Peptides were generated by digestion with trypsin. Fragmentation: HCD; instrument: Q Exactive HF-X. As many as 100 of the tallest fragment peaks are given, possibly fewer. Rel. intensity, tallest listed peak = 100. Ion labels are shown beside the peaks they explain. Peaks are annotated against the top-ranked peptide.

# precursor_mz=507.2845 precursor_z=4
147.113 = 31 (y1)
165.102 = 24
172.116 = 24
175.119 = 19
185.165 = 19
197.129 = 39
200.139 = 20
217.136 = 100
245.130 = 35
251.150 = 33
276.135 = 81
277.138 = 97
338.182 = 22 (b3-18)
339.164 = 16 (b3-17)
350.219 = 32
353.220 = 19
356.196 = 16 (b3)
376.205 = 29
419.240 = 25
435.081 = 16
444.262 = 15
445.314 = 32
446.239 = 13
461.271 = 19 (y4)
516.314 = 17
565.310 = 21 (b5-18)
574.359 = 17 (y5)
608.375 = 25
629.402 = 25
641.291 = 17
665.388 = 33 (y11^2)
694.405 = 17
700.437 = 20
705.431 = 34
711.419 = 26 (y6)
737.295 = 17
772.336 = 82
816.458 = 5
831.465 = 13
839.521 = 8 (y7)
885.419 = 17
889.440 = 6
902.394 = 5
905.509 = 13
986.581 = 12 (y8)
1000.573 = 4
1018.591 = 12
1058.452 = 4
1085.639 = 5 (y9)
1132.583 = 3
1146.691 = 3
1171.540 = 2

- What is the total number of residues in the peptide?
  Number of residues: 17.

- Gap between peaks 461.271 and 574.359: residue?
  For a gap of 113.088, the match is leucine or isoleucine (L/I), with residue mass 113.084.

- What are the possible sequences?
  QININNPFVFKHISNLK - 0.99

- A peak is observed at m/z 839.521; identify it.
  That's y7 at m/z 839.521, in other words the last 7 residues (KHISNLK), charge 1+.

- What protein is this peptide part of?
  Cleavage and polyadenylation specificity factor subunit 3 (Cpsf3, Q9QXK7), residues 296 to 312.

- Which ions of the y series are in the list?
  y1, y4, y5, y6, y7, y8, y9 and y11.

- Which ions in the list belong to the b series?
  b3.